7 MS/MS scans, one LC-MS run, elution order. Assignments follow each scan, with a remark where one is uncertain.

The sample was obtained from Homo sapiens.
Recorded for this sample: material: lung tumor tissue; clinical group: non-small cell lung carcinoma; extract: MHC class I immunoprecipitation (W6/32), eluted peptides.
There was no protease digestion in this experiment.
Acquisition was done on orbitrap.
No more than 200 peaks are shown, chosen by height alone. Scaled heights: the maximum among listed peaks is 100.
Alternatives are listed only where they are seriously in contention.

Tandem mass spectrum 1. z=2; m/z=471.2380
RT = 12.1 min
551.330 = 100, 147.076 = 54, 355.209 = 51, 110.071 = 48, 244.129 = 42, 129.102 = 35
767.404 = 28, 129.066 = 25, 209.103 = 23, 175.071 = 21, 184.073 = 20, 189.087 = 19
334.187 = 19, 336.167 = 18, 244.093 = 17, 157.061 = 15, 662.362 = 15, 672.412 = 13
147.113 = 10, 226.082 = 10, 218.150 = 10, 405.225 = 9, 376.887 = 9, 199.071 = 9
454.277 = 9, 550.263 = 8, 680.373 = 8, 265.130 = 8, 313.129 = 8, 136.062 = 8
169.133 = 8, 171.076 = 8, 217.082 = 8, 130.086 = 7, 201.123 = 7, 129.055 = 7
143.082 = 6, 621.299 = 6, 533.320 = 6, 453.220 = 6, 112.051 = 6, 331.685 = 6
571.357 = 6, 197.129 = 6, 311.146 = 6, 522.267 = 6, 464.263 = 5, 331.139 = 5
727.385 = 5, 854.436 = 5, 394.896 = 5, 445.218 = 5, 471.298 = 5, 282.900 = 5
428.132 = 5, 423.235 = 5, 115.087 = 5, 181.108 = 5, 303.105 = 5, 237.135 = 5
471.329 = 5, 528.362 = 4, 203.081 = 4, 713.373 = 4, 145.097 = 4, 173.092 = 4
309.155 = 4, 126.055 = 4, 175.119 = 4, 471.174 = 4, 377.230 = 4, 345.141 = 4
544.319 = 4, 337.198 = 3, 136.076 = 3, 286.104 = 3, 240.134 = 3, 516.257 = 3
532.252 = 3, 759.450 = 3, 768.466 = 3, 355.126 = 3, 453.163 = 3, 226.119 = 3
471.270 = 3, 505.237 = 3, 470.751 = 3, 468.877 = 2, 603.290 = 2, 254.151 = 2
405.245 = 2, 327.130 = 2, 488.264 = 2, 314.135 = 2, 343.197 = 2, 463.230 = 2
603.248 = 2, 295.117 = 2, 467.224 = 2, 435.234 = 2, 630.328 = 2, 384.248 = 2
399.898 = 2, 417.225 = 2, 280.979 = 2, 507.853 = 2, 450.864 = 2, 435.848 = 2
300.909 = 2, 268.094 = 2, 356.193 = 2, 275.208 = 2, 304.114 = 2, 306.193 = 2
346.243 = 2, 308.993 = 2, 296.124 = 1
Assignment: SSSEPVHAK (confidence 0.99)
PTMs: none; Molecular formula: C39H64N12O15; Calculated monoisotopic mass: 940.4614 Da; Precursor mass error: +0.0 ppm; Intensity explained: 57%; Precursor neutral mass: 940.461 Da; Order not shown by the fragments: none
Interpreted peaks: immonium H 110.07, y1-H2O 129.10, y1-NH3 130.09, a2 147.08, y1 147.11, b2-H2O 157.06, int(PV-CO) 169.13, b2 175.07, int(HA-CO) 181.11, int(SE-CO) 189.09, int(PV) 197.13, int(SE-H2O) 199.07, y2-NH3 201.12, int(HA) 209.10, int(SE) 217.08, y2 218.15, int(VH) 237.14, b3-H2O 244.09, int(SSE-H2O) 286.10, int(SEP-H2O) 296.12, int(SSE) 304.11, int(SEP) 314.14, y6-H2O++ 331.69, int(PVH) 334.19, y3-H2O 337.20, y3 355.21, int(PVHA) 405.23, y4 454.28, int(EPVH) 463.23, y5 551.33, y6-H2O 662.36, y6 680.37, y7 767.40, y8 854.44

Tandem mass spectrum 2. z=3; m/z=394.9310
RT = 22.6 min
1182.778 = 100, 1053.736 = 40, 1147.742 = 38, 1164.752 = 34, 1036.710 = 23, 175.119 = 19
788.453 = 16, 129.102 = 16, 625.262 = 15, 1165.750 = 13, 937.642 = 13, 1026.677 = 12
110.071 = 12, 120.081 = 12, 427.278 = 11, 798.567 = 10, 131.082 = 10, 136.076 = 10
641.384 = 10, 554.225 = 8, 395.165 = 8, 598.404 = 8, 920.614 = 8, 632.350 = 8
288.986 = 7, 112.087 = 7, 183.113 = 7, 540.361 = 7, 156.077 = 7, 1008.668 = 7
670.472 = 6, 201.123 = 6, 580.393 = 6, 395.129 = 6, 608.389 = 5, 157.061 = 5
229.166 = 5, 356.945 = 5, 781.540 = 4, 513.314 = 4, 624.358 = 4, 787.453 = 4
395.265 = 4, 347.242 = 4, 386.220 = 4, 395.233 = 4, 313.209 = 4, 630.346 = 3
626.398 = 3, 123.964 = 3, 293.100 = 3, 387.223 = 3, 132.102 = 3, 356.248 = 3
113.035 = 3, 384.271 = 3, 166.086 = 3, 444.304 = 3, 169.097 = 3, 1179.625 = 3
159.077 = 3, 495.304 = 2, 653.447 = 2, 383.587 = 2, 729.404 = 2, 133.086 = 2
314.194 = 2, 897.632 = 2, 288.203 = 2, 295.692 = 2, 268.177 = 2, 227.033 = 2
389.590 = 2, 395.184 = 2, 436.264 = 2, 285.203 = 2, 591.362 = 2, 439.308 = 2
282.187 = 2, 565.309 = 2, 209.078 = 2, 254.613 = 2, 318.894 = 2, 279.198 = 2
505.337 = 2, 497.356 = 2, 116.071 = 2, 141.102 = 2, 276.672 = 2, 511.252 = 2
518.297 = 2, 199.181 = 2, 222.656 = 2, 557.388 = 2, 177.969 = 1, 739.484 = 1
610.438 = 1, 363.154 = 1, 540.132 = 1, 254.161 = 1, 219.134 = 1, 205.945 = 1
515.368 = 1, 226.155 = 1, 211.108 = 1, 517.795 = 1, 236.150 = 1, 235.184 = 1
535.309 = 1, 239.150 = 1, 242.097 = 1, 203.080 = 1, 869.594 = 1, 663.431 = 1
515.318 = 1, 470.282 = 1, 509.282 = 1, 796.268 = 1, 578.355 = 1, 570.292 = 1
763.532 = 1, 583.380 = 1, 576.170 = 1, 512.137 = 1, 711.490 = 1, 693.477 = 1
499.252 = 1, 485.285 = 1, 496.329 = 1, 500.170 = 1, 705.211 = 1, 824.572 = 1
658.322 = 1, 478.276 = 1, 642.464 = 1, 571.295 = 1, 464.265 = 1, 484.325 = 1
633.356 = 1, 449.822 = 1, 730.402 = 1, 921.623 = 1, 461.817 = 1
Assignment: EVRKLIIRR (confidence 0.50) / EVRKLILRR (confidence 0.50)
The sequence fits with Ile and with Leu.
Precursor neutral mass: 1181.771 Da
Interpreted peaks (best match): immonium R-NH3 112.09, y1 175.12, a2 201.12, b2-H2O 211.11, y3++ 222.66, y4++ 279.20, y2-H2O 313.21, y2-NH3 314.19, y7+++ 318.89, int(VRK) 384.27, y3-NH3 427.28, y3 444.30, b4-H2O 495.30, b8-NH3++ 496.33, int(VRKL) 497.36, b4 513.31, y4-NH3 540.36, y4 557.39, a5 598.40, b5-H2O 608.39, b5 626.40, y5-NH3 653.45, y5 670.47, a6 711.49, b6 739.48, y6-NH3 781.54, y6 798.57, y7-NH3 937.64, b8 1008.67, y8-NH3 1036.71, y8 1053.74, parent 1182.78

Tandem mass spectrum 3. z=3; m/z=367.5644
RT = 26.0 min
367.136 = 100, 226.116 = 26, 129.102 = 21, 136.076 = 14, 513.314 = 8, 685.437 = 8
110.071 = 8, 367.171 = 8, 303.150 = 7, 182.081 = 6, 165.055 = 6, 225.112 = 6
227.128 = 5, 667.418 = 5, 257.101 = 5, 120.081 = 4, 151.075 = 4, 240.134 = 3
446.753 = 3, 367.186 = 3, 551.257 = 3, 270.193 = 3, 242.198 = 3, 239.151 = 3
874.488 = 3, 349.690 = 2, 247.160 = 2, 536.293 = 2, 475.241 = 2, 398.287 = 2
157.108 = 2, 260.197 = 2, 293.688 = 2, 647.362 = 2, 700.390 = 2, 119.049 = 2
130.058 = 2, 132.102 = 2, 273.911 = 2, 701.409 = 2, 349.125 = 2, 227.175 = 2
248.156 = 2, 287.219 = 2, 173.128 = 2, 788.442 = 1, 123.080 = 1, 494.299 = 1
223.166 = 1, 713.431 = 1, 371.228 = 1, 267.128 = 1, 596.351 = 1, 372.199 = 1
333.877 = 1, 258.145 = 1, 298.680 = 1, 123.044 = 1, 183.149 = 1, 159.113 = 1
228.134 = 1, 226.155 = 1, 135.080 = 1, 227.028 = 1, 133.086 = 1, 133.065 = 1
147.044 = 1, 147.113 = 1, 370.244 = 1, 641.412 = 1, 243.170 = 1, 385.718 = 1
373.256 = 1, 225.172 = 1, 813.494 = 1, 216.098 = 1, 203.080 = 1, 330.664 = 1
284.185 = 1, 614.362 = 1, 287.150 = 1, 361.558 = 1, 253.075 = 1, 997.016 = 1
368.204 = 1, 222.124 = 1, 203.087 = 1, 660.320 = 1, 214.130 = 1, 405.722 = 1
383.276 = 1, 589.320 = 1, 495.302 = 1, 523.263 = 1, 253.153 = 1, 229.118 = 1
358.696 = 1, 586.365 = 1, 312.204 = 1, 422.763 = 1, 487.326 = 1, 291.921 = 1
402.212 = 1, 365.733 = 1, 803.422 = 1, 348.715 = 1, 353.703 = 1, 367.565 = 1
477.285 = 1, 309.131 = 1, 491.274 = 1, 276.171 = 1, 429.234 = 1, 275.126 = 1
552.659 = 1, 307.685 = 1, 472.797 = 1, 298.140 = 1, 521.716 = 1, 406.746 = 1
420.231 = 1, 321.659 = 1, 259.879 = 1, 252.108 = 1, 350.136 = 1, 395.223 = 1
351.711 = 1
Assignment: RIKDTVQKL (confidence 0.90)
PTMs: none; Molecular formula: C48H89N15O14; Calculated monoisotopic mass: 1099.6713 Da; Precursor mass error: +0.0 ppm; Intensity explained: 11%; Precursor neutral mass: 1099.671 Da; Order not shown by the fragments: none
Interpreted peaks: y1 132.10, a2 242.20, y2-NH3 243.17, b4-H2O++ 248.16, y2 260.20, b2 270.19, b5-H2O++ 298.68, b5++ 307.69, parent-H2O+++ 361.56, parent+++ 367.57, y3-H2O 370.24, y3-NH3 371.23, b3 398.29, y8++ 472.80, y4 487.33, b4 513.31, a5 586.37, b5-H2O 596.35, b5 614.36, a6 685.44, b6 713.43

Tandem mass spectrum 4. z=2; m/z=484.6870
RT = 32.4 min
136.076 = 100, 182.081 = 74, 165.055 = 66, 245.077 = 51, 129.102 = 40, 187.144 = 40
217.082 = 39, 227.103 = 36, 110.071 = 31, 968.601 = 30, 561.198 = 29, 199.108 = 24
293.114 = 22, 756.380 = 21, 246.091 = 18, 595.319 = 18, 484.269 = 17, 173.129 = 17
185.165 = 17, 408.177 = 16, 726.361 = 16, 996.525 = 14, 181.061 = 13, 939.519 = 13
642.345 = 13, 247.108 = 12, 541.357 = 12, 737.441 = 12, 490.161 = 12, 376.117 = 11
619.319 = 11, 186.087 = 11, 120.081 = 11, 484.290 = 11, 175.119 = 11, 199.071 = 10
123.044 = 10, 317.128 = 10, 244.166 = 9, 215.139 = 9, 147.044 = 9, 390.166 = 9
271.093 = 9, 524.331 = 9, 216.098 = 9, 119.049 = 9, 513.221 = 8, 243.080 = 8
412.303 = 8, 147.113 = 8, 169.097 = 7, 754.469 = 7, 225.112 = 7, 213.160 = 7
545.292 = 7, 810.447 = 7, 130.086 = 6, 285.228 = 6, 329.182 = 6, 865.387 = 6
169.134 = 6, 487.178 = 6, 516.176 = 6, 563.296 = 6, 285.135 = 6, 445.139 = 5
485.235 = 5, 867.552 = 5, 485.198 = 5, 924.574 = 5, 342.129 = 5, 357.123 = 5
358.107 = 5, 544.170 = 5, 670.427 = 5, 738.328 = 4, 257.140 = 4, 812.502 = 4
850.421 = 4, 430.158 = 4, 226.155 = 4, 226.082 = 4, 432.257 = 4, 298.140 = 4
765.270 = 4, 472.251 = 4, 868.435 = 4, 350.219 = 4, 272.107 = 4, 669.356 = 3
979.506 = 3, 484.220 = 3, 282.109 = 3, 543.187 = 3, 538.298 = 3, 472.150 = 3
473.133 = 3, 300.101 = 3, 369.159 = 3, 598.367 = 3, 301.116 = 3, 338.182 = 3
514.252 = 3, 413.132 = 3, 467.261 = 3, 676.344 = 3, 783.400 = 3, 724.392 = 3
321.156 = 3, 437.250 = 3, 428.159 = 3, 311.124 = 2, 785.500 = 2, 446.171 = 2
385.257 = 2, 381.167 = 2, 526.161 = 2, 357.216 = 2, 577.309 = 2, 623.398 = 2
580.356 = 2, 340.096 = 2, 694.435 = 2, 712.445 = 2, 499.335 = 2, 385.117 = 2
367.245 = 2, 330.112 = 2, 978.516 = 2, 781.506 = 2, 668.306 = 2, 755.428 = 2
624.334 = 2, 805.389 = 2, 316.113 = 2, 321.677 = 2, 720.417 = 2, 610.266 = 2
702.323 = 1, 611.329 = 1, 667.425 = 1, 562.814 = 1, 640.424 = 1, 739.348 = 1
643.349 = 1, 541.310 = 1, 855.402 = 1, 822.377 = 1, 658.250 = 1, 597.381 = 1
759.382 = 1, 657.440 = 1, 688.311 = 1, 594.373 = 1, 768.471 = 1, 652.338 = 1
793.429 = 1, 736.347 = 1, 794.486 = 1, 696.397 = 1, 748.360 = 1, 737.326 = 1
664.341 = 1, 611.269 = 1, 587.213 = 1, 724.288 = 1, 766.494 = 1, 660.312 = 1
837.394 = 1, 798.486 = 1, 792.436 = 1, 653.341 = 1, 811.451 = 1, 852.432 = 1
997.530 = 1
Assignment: DEMNAPEY (confidence 0.99)
PTMs: none; Molecular formula: C40H57N9O17S; Calculated monoisotopic mass: 967.3593 Da; Precursor mass error: +0.1 ppm; Intensity explained: 29%; Precursor neutral mass: 967.359 Da; Order not shown by the fragments: D1-E2
Interpreted peaks: immonium Y 136.08, y1 182.08, a2 217.08, b2 245.08, y2-H2O 293.11, int(APE) 298.14, y2 311.12, int(MNA) 317.13, b3-H2O 358.11, b3 376.12, y3-H2O 390.17, y3 408.18, int(EMNA) 446.17, b4-H2O 472.15, b4-NH3 473.13, b4 490.16, b5-H2O 543.19, b5-NH3 544.17, b5 561.20, b6 658.25
Probable co-eluting peptide: NEMGTVRY [z=2] - y2 338.18, y3 437.25, y4 538.30, y5 595.32, y6 726.36, y7 855.40

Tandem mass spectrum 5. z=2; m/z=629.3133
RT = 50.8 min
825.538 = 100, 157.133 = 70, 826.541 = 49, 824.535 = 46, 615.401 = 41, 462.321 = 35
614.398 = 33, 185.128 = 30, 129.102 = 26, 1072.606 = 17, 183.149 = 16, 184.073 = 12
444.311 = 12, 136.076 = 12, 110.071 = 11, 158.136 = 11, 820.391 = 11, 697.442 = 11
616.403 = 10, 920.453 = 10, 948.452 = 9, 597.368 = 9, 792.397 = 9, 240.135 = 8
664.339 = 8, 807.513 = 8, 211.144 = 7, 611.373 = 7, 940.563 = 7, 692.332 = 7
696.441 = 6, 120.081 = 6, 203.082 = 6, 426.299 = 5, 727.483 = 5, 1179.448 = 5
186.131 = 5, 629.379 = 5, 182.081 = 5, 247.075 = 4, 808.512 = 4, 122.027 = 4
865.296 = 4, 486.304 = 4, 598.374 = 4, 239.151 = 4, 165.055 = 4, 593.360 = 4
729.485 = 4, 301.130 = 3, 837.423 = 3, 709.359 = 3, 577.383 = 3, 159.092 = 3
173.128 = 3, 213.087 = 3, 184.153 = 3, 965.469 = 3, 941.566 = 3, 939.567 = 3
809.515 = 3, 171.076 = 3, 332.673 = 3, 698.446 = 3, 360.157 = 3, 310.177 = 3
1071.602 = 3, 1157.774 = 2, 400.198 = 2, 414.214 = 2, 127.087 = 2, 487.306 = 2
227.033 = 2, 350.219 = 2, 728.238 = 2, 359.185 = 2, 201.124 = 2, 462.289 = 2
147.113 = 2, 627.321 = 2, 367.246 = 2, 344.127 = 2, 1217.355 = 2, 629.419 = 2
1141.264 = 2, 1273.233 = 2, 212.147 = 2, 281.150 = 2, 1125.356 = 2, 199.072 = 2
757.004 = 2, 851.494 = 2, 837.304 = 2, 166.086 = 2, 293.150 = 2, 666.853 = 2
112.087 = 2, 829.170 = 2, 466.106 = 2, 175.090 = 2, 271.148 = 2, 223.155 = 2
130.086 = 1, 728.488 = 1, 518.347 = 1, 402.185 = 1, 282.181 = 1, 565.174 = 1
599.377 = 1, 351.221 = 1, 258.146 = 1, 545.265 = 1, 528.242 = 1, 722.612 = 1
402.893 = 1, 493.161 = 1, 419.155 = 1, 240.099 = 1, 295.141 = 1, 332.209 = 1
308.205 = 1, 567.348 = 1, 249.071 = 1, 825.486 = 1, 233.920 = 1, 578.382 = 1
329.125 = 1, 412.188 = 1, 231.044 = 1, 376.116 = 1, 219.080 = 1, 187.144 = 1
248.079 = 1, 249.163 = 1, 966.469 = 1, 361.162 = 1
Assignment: AMRWFQQKY (confidence 0.90)
PTMs: none; Molecular formula: C59H84N16O13S; Calculated monoisotopic mass: 1256.6124 Da; Precursor mass error: -0.3 ppm; Intensity explained: 11%; Precursor neutral mass: 1256.612 Da; Order not shown by the fragments: A1-M2
Interpreted peaks: immonium R-NH3 112.09, immonium F 120.08, immonium Y 136.08, immonium W 159.09, a2 175.09, y1 182.08, b2 203.08, y2-NH3 293.15, y2 310.18, b3 359.19, b6-NH3++ 402.19, b4-NH3 528.24, b4 545.27, a5 664.34, b5 692.33, a6 792.40, b6 820.39, a7 920.45, b7 948.45
Probable co-eluting peptide: AIMDPLPLRTK [z=2] - y1 147.11, b2 185.13, y5 614.40, y6 727.48, y7 824.54, y8 939.57

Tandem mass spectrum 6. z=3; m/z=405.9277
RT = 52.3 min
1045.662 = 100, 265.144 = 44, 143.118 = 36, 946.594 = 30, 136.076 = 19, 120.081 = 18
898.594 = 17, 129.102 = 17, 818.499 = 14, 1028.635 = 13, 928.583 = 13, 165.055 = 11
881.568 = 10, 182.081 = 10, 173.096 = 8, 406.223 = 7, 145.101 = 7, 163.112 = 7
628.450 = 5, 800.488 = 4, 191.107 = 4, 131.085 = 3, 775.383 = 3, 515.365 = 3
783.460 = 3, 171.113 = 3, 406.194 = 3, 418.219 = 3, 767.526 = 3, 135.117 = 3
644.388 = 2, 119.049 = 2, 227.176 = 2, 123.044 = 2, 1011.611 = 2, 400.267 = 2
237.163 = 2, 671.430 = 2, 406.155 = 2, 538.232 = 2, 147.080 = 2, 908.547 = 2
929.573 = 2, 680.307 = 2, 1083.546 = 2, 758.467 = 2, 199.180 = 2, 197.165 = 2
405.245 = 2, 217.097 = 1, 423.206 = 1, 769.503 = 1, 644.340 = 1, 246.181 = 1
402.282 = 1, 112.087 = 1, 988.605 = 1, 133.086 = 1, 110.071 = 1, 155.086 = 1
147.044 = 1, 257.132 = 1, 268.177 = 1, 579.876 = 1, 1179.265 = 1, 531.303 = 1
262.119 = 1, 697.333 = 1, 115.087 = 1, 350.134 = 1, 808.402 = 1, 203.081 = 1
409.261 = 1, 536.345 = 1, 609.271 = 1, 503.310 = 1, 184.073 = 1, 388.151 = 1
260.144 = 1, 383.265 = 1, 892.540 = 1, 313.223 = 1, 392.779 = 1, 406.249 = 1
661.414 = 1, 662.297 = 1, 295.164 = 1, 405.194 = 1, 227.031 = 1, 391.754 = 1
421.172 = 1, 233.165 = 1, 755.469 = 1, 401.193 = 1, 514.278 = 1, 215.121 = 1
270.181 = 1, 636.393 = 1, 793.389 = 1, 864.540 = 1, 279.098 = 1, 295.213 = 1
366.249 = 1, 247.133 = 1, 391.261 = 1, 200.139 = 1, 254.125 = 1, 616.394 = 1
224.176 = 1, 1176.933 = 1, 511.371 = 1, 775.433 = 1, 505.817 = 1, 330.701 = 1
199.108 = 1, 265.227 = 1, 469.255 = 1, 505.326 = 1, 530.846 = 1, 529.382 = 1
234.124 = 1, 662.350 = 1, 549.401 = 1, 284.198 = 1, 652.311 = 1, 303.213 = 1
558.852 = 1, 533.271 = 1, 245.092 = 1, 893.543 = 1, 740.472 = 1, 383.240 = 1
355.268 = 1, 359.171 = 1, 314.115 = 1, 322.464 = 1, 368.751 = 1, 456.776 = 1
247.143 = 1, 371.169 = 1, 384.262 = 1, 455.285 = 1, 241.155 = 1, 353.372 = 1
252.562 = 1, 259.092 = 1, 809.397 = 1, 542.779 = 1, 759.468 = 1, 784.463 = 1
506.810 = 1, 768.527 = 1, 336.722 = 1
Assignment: GLFNRIIRKV (confidence 0.99)
PTMs: none; Molecular formula: C56H98N18O12; Calculated monoisotopic mass: 1214.7612 Da; Precursor mass error: +0.1 ppm; Intensity explained: 42%; Precursor neutral mass: 1214.761 Da; Order not shown by the fragments: K9-V10
Interpreted peaks: immonium R-NH3 112.09, immonium F 120.08, a2 143.12, b2 171.11, int(II-CO) 199.18, int(II) 227.18, int(FN-CO) 234.12, y2 246.18, int(FN) 262.12, y6-NH3++ 384.26, y6++ 392.78, y3 402.28, int(FNR) 418.22, int(IIRK) 511.37, y4 515.37, int(LFNR) 531.30, y9++ 579.88, y5 628.45, y6-NH3 767.53, y6-NH3 isotope 768.53, y7-NH3 881.57, y7 898.59, y8-NH3 1028.64, y8 1045.66
Probable co-eluting peptide: KMYDAAKLLY [z=3] - y1 182.08, b2 260.14, y2 295.16, b3 423.21, y4 536.35, b4 538.23, b5 609.27, b6 680.31, b7 808.40

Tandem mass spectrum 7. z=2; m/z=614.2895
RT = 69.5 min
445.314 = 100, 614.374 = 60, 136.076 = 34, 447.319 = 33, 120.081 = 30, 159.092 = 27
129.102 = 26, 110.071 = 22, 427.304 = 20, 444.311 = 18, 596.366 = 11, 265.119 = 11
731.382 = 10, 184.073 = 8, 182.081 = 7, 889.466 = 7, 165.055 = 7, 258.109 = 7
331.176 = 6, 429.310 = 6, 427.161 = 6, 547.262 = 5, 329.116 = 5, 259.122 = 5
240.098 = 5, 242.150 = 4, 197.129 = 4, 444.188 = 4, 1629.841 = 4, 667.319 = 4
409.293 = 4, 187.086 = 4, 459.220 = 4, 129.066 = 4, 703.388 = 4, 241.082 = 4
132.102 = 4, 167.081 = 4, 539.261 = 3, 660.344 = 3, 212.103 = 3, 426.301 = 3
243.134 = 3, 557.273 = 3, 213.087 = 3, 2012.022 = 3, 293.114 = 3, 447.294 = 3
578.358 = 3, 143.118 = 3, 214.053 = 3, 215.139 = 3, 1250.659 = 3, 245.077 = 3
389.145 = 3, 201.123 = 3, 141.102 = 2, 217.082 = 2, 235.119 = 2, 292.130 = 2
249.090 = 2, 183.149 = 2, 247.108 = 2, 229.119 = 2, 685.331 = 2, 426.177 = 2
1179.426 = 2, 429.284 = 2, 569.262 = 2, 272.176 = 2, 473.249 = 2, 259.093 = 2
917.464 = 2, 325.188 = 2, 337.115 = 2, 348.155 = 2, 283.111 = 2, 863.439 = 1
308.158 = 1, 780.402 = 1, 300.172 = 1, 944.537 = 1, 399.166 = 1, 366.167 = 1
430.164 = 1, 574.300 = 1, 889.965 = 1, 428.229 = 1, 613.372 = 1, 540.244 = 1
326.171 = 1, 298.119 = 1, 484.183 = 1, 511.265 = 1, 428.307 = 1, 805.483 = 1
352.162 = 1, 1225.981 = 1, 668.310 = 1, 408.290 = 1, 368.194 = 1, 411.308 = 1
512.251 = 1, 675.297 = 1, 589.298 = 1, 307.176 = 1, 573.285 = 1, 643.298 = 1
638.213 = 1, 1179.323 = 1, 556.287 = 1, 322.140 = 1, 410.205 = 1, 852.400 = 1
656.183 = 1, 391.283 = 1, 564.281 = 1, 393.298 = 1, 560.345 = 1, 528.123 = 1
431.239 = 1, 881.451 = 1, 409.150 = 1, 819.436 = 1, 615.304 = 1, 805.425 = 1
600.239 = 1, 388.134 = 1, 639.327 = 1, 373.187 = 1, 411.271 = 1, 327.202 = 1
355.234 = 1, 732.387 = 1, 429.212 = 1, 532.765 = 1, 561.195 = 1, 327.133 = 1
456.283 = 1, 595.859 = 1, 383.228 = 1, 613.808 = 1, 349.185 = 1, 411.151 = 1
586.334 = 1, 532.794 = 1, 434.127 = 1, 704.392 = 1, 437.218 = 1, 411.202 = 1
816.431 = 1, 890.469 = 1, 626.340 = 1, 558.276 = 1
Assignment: QEWLQLTM(+15.99)Y (confidence 0.99)
PTMs: oxidation on M8; Molecular formula: C56H82N12O17S; Calculated monoisotopic mass: 1226.5642 Da; Precursor mass error: +0.2 ppm; Intensity explained: 20%; Precursor neutral mass: 1226.564 Da; Order not shown by the fragments: Q1-E2
Interpreted peaks: immonium Y 136.08, immonium W 159.09, y1 182.08, b2-H2O 240.10, b2-NH3 241.08, b2 258.11, y2-CH4SO 265.12, y2 329.12, int(LQL) 355.23, y3-CH4SO 366.17, int(EWL-H2O) 411.20, b3-H2O 426.18, b3-NH3 427.16, int(WLQ) 428.23, int(EWL) 429.21, y3 430.16, b3 444.19, int(LQLT) 456.28, b4-H2O 539.26, b4-NH3 540.24, b4 557.27, b4 isotope 558.28, b5-H2O 667.32, b5-NH3 668.31, b5 685.33, b6-H2O 780.40, b7-H2O 881.45